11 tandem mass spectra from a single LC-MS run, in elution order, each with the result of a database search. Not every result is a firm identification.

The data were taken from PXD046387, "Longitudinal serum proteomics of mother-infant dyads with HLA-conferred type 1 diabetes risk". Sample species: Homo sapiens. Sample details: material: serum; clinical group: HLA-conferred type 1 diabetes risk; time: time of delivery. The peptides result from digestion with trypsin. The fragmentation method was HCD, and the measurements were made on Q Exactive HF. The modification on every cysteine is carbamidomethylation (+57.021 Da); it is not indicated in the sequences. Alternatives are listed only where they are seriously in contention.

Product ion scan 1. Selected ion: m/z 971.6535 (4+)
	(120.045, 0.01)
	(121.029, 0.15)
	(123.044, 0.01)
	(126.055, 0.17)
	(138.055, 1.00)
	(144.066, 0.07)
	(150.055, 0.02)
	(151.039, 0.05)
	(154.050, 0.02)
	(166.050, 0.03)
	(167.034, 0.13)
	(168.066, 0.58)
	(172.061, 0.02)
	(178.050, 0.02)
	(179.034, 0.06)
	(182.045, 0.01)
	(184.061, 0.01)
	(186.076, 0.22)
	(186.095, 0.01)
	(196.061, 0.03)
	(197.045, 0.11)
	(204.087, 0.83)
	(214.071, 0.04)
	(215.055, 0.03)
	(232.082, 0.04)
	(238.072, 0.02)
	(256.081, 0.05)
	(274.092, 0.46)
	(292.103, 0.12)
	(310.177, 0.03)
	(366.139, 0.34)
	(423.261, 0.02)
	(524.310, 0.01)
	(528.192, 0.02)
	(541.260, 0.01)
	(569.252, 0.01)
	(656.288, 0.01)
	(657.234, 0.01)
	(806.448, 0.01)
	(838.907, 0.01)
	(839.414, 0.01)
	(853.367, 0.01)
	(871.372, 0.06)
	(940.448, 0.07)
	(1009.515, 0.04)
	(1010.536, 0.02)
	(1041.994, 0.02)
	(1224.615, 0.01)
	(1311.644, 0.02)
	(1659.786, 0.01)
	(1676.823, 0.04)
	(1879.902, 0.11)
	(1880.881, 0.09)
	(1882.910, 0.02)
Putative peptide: VTACHSSQPN(+2204.77)ATLYK picked at isotope +2
ID confidence: probable
Mods: an N-glycan of composition HexNAc4Hex5NeuAc2 on N10
Molecular formula: C155H249N27O85S
Calculated monoisotopic mass: 3880.5713 Da
Organism: Homo sapiens
Marked peaks:
HexNAc fragment oxonium	138.055
HexNAc fragment oxonium	144.066
HexNAc-2H2O oxonium	168.066
HexNAc-H2O oxonium	186.076
HexNAc oxonium	204.087
NeuAc-H2O oxonium	274.092
NeuAc oxonium	292.103
y2	310.177
HexHexNAc oxonium	366.139
y3	423.261
y4	524.310
Hex2HexNAc oxonium	528.192
a5	541.260
b5	569.252
b6	656.288
HexHexNAcNeuAc oxonium	657.234
y7	806.448
Y0^2	838.907
Y0^2 isotope	839.414
b8-18	853.367
b8	871.372
Y1^2	940.448
Y2^2	1041.994
Y0	1676.823
Y1	1879.902

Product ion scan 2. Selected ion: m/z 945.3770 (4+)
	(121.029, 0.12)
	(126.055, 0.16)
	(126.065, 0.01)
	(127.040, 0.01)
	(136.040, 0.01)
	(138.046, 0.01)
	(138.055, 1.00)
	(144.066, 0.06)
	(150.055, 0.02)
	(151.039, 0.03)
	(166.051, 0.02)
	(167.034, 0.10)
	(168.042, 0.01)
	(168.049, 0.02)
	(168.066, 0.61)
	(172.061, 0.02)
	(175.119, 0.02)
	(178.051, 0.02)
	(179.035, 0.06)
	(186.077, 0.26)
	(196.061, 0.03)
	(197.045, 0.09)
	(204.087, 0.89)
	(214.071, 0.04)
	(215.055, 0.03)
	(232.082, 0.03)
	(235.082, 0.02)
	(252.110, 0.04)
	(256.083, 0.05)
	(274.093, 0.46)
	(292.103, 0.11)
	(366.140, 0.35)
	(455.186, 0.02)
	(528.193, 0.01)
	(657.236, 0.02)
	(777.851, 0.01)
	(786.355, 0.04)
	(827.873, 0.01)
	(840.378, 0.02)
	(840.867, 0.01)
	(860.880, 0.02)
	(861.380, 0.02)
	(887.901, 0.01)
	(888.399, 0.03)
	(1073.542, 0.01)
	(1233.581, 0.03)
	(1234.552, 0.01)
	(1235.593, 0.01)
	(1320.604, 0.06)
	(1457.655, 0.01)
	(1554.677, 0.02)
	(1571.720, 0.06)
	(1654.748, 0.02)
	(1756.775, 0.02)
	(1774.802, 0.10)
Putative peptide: N(+2204.77)HSCEPCQTLAVR picked at isotope +2
ID confidence: probable
Mods: an N-glycan of composition HexNAc4Hex5NeuAc2 on N1
Molecular formula: C146H238N28O83S2
Calculated monoisotopic mass: 3775.4705 Da
Organism: Homo sapiens
Marked peaks:
HexNAc fragment oxonium	138.055
HexNAc fragment oxonium	144.066
HexNAc-2H2O oxonium	168.066
y1	175.119
HexNAc-H2O oxonium	186.077
HexNAc oxonium	204.087
b2-17	235.082
b2	252.110
NeuAc-H2O oxonium	274.093
NeuAc oxonium	292.103
HexHexNAc oxonium	366.140
Hex2HexNAc oxonium	528.193
HexHexNAcNeuAc oxonium	657.236
Y0^2	786.355
Y1^2	887.901
Y1^2 isotope	888.399
y9	1073.542
y10	1233.581
y11	1320.604
y12	1457.655
Y0	1571.720
Y1	1774.802

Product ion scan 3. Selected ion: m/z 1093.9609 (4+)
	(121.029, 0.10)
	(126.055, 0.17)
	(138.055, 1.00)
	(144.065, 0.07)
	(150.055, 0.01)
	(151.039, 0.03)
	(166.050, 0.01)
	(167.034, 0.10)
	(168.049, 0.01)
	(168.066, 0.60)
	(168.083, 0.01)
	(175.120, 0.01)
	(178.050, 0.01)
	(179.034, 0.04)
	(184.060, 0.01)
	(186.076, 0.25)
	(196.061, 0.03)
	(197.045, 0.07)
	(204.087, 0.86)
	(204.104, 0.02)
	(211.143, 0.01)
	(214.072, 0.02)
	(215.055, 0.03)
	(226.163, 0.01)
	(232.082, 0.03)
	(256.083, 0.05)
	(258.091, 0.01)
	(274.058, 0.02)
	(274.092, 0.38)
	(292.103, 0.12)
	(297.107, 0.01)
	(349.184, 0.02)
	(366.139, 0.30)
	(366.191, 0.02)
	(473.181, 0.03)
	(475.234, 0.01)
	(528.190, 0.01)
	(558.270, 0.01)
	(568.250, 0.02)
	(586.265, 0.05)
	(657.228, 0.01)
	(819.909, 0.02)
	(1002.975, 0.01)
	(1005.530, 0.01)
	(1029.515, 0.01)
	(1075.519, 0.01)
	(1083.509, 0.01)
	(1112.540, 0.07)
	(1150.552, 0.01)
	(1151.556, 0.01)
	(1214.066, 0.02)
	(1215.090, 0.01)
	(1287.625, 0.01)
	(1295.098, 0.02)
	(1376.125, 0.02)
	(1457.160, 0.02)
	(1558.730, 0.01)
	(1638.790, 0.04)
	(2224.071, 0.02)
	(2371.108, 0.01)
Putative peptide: IPCSQPPQIEHGTINSSR, glycosylated (about 2352 Da of glycan, composition uncertain)
ID confidence: probable
Marked peaks:
HexNAc fragment oxonium	138.055
HexNAc fragment oxonium	144.065
HexNAc-2H2O oxonium	168.066
y1	175.120
HexNAc-H2O oxonium	186.076
HexNAc oxonium	204.087
b2	211.143
PC internal	258.091
NeuAc-H2O oxonium	274.092
NeuAc oxonium	292.103
y3	349.184
HexHexNAc oxonium	366.139
PCSQ internal	473.181
Hex2HexNAc oxonium	528.190
a5	558.270
b5-18	568.250
b5	586.265
HexHexNAcNeuAc oxonium	657.228
Y1^2	1112.540
b10	1150.552
b10 isotope	1151.556
Y2^2	1214.066
b11	1287.625
Y3^2	1295.098
Y4^2	1376.125
Y5^2	1457.160
Y1	2224.071

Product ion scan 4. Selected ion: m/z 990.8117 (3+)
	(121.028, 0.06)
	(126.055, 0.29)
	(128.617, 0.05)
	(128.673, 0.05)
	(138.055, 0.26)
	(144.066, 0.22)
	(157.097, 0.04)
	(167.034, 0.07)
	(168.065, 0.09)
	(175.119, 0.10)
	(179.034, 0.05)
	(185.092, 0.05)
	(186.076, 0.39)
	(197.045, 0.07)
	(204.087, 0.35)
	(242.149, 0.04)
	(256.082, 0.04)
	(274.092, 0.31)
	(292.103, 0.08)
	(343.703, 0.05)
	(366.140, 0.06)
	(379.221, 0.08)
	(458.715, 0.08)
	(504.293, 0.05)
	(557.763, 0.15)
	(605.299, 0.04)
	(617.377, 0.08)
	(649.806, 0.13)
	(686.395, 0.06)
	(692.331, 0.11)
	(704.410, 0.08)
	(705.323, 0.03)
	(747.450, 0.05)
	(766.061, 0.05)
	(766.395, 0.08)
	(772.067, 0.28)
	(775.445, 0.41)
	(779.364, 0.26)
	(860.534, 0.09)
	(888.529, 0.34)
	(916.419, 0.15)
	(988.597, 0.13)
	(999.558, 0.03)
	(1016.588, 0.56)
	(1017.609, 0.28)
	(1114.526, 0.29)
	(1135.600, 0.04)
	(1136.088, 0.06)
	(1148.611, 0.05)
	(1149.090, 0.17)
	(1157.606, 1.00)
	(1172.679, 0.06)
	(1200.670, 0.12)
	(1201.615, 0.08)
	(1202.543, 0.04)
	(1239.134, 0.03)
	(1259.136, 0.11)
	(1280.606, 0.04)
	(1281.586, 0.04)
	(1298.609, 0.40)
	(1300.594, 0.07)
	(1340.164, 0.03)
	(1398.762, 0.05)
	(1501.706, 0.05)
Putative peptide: RTFVLSALQPSPTHSSSNTQR with O-linked sugar of composition HexNAc1Hex1NeuAc1 (+656.228 Da) (unlocalised)
ID confidence: probable
Marked peaks:
HexNAc fragment oxonium	138.055
HexNAc fragment oxonium	144.066
PS-28 internal	157.097
HexNAc-2H2O oxonium	168.065
y1	175.119
PS internal	185.092
HexNAc-H2O oxonium	186.076
HexNAc oxonium	204.087
LQ internal	242.149
NeuAc-H2O oxonium	274.092
NeuAc oxonium	292.103
b6-18^2	343.703
HexHexNAc oxonium	366.140
b7-18^2	379.221
y8^2	458.715
b4	504.293
y10^2	557.763
y5	605.299
b5	617.377
y12^2	649.806
b6-18	686.395
y6	692.331
b6	704.410
y13-17^2	705.323
a7	747.450
Y0^3	772.067
b7	775.445
y7	779.364
a8	860.534
b8	888.529
y8	916.419
a9	988.597
b9-17	999.558
b9	1016.588
y10	1114.526
Y0^2	1157.606
a11	1172.679
b11	1200.670
Y1^2	1259.136
y12-18	1280.606
y12-17	1281.586
y12	1298.609
b13	1398.762

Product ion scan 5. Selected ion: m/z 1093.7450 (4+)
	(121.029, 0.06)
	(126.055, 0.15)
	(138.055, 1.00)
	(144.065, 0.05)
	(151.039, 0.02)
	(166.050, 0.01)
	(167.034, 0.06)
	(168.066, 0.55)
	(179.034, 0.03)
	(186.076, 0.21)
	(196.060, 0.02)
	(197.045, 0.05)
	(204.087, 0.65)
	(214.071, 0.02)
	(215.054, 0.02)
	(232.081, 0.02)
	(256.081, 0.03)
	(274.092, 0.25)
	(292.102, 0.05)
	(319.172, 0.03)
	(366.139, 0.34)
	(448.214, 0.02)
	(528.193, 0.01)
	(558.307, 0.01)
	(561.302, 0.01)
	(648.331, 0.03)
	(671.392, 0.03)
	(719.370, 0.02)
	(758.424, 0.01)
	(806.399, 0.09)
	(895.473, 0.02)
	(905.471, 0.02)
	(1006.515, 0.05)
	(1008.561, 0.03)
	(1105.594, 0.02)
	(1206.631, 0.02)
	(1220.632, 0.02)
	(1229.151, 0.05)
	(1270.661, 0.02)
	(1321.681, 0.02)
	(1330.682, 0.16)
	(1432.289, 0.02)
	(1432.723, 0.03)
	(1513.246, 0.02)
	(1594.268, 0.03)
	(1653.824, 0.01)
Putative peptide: KGCVLLSHLN(+1913.68)ETVTVSASLESGR picked at isotope +1
ID confidence: probable
Mods: an N-glycan of composition HexNAc4Hex5NeuAc1 on N10
Molecular formula: C176H296N36O89S
Calculated monoisotopic mass: 4369.9464 Da
Organism: Homo sapiens
Marked peaks:
HexNAc fragment oxonium	138.055
HexNAc fragment oxonium	144.065
HexNAc-2H2O oxonium	168.066
HexNAc-H2O oxonium	186.076
HexNAc oxonium	204.087
NeuAc-H2O oxonium	274.092
NeuAc oxonium	292.102
y3	319.172
HexHexNAc oxonium	366.139
y4	448.214
Hex2HexNAc oxonium	528.193
b5	558.307
y5	561.302
y6	648.331
b6	671.392
y7	719.370
b7	758.424
y8	806.399
b8	895.473
y9	905.471
y10	1006.515
b9	1008.561
y11	1105.594
y12	1206.631
Y0^2	1229.151
Y1^2	1330.682
Y3^2	1513.246
Y4^2	1594.268

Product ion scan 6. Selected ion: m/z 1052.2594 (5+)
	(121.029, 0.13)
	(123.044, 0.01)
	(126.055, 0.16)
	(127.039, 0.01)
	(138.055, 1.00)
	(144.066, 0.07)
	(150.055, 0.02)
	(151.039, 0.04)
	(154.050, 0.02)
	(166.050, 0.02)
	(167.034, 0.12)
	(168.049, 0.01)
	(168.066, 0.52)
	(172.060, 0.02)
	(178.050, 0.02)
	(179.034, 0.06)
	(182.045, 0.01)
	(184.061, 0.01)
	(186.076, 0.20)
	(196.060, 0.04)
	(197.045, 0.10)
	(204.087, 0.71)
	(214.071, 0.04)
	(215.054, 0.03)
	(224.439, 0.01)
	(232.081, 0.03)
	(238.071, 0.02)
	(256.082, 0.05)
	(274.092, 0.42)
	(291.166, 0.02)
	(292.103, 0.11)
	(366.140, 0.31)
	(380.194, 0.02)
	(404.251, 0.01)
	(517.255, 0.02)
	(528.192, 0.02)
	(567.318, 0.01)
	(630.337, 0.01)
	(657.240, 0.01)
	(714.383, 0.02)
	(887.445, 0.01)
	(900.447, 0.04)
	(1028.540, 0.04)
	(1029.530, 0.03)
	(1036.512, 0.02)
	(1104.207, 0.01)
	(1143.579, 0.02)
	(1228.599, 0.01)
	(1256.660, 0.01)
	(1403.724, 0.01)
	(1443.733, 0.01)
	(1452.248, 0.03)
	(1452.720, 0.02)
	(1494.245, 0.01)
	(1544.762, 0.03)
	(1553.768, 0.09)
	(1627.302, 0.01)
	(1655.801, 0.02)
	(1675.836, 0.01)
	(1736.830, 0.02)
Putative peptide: no reliable match

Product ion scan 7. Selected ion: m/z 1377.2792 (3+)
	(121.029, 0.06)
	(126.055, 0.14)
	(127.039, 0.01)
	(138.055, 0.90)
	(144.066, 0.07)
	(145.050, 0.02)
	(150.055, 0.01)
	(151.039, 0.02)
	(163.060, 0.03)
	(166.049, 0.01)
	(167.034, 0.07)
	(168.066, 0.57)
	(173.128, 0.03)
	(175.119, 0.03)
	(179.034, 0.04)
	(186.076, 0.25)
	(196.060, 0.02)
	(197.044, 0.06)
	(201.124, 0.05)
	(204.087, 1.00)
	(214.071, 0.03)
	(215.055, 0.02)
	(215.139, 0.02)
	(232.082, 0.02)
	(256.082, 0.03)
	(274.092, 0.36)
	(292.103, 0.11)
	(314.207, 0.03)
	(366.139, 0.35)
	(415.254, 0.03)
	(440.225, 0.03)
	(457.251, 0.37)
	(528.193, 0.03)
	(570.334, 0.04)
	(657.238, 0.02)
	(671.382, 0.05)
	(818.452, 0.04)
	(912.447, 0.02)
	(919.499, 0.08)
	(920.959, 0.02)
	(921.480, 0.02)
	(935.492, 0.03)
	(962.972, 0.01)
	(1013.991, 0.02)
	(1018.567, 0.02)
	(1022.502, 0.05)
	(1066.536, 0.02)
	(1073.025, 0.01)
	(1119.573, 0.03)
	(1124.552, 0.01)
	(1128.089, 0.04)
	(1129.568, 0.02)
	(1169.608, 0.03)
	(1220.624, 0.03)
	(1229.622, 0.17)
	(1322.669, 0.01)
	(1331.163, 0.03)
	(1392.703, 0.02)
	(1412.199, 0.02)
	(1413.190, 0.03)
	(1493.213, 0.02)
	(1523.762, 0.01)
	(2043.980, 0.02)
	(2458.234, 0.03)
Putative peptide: TVLTPATNHMGN(+1872.65)VTFTIPANR picked at isotope +2
ID confidence: probable
Mods: an N-glycan of composition HexNAc3Hex6NeuAc1 on N12
Molecular formula: C169H275N33O83S
Calculated monoisotopic mass: 4126.8033 Da
Organism: Homo sapiens
Marked peaks:
HexNAc fragment oxonium	138.055
HexNAc fragment oxonium	144.066
HexNAc-2H2O oxonium	168.066
a2	173.128
y1	175.119
HexNAc-H2O oxonium	186.076
b2	201.124
HexNAc oxonium	204.087
LT internal	215.139
NeuAc-H2O oxonium	274.092
NeuAc oxonium	292.103
b3	314.207
HexHexNAc oxonium	366.139
b4	415.254
y4-17	440.225
y4	457.251
Hex2HexNAc oxonium	528.193
y5	570.334
HexHexNAcNeuAc oxonium	657.238
y6	671.382
y7	818.452
y17-17^2	912.447
y8	919.499
y17^2	920.959
b9	935.492
y18-17^2	962.972
y9	1018.567
b10	1066.536
Y0^2	1128.089
Y1^2	1229.622
Y2^2	1331.163
Y3^2	1412.199
Y4^2	1493.213
Y1	2458.234

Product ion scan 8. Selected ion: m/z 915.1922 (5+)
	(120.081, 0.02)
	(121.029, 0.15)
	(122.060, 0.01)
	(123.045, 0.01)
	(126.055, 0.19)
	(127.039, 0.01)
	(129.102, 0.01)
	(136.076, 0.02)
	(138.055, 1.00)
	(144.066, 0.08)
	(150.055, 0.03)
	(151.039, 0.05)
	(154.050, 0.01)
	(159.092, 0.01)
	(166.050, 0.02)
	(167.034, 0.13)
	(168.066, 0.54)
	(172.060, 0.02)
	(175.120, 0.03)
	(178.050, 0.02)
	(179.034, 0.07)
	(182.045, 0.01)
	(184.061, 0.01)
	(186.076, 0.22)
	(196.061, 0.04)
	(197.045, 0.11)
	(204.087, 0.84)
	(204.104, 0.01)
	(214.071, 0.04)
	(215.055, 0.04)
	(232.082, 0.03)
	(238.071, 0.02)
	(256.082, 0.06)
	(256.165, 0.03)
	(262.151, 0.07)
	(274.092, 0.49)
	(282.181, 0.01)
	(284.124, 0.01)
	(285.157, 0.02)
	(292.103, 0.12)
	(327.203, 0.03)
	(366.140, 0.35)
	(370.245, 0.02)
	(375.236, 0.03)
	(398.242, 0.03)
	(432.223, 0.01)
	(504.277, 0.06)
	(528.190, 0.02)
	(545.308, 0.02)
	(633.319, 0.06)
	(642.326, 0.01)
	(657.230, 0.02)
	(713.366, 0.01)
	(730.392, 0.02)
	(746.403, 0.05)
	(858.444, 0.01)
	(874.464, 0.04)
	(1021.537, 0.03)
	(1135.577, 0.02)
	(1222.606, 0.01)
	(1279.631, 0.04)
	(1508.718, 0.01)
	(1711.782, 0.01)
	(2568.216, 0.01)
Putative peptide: not identified

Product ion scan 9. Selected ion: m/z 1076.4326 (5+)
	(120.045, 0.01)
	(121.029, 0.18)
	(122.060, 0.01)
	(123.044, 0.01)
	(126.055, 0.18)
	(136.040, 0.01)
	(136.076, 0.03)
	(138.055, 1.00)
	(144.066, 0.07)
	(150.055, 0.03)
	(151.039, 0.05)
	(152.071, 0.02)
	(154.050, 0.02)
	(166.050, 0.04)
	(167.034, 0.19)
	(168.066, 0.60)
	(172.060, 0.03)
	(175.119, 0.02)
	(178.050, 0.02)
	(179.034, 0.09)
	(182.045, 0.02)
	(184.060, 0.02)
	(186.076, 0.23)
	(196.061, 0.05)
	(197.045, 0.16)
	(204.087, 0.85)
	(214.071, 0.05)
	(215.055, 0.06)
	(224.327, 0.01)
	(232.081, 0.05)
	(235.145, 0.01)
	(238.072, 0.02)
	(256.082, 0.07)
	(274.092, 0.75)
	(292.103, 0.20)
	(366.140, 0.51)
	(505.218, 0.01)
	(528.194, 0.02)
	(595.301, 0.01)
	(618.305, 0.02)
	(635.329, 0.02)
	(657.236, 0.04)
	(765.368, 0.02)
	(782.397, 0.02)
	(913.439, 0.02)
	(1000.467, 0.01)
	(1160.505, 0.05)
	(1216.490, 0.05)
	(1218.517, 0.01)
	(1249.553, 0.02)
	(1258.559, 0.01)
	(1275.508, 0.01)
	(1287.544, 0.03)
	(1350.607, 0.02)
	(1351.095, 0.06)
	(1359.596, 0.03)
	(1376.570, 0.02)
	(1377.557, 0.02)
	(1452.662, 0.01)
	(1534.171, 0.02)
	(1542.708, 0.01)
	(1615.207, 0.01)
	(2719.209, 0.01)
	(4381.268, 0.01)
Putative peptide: no confident match

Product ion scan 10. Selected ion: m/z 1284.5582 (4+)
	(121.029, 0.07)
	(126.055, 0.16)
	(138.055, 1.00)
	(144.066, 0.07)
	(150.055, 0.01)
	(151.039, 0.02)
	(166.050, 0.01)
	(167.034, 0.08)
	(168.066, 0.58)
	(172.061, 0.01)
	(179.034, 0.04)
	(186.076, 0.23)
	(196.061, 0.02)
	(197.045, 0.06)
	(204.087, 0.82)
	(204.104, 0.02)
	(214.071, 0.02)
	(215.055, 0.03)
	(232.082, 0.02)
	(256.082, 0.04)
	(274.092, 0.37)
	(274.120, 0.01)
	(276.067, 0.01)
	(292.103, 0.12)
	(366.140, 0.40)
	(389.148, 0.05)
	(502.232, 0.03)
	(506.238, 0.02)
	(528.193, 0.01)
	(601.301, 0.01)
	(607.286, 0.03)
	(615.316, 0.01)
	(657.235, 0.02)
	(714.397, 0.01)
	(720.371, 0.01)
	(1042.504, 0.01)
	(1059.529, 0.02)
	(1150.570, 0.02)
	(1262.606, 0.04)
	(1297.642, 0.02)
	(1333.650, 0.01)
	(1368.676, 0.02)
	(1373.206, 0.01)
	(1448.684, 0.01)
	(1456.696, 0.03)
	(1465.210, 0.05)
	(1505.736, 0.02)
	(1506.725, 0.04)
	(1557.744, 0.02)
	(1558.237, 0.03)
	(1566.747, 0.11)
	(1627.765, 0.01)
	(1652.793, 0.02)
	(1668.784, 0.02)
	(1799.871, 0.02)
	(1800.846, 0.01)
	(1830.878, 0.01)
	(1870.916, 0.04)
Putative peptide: ICDLLVANNHFAHFFAPQN(+2204.77)LTNMNK picked at isotope +1
ID confidence: probable
Mods: an N-glycan of composition HexNAc4Hex5NeuAc2 on N19
Molecular formula: C215H333N43O97S2
Calculated monoisotopic mass: 5133.1888 Da
Organism: Homo sapiens
Marked peaks:
HexNAc fragment oxonium	138.055
HexNAc fragment oxonium	144.066
HexNAc-2H2O oxonium	168.066
HexNAc-H2O oxonium	186.076
HexNAc oxonium	204.087
NeuAc-H2O oxonium	274.092
b2	274.120
CD internal	276.067
NeuAc oxonium	292.103
HexHexNAc oxonium	366.140
b3	389.148
b4	502.232
y4	506.238
Hex2HexNAc oxonium	528.193
y5	607.286
b5	615.316
HexHexNAcNeuAc oxonium	657.235
b6	714.397
y6	720.371
y9-17	1042.504
y9	1059.529
b10	1150.570
b11	1297.642
b12	1368.676
Y0^2	1465.210
b13	1505.736
Y1^2	1566.747
b14	1652.793
b15	1799.871
b16	1870.916

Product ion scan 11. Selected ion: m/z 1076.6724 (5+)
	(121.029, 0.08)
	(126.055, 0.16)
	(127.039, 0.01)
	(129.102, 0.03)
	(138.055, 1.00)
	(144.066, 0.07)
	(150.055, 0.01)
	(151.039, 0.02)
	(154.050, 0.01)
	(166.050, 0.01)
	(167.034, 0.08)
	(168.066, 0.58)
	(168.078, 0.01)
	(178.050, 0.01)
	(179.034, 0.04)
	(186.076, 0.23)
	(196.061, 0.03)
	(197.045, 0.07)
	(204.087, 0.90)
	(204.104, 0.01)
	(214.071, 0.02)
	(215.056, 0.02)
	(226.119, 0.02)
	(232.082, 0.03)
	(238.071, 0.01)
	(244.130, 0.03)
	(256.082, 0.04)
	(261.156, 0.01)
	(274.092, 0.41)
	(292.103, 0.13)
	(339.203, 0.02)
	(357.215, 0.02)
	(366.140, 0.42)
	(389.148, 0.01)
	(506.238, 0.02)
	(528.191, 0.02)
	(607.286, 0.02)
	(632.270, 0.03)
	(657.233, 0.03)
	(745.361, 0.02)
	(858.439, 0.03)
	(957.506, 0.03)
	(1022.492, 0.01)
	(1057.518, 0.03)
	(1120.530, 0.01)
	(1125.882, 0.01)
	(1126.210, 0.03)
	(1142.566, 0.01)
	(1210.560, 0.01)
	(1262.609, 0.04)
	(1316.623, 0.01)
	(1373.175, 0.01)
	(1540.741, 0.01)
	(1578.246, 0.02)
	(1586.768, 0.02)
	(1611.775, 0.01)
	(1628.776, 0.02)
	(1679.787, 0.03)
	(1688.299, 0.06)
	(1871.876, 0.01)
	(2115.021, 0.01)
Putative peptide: DKICDLLVANNHFAHFFAPQN(+2204.77)LTNMNK picked at isotope +2
ID confidence: probable
Mods: an N-glycan of composition HexNAc4Hex5NeuAc2 on N21
Molecular formula: C225H350N46O101S2
Calculated monoisotopic mass: 5376.3107 Da
Organism: Homo sapiens
Marked peaks:
y1-18	129.102
HexNAc fragment oxonium	138.055
HexNAc fragment oxonium	144.066
HexNAc-2H2O oxonium	168.066
HexNAc-H2O oxonium	186.076
HexNAc oxonium	204.087
b2-18	226.119
b2	244.130
y2	261.156
NeuAc-H2O oxonium	274.092
NeuAc oxonium	292.103
b3-18	339.203
b3	357.215
HexHexNAc oxonium	366.140
ICD internal	389.148
y4	506.238
Hex2HexNAc oxonium	528.191
y5	607.286
b5	632.270
HexHexNAcNeuAc oxonium	657.233
b6	745.361
b7	858.439
b8	957.506
b18^2	1057.518
Y1^3	1125.882
Y1^3 isotope	1126.210
b10	1142.566
y22-17^2	1262.609
b13	1540.741
Y0^2	1586.768
b14	1611.775
Y1^2	1688.299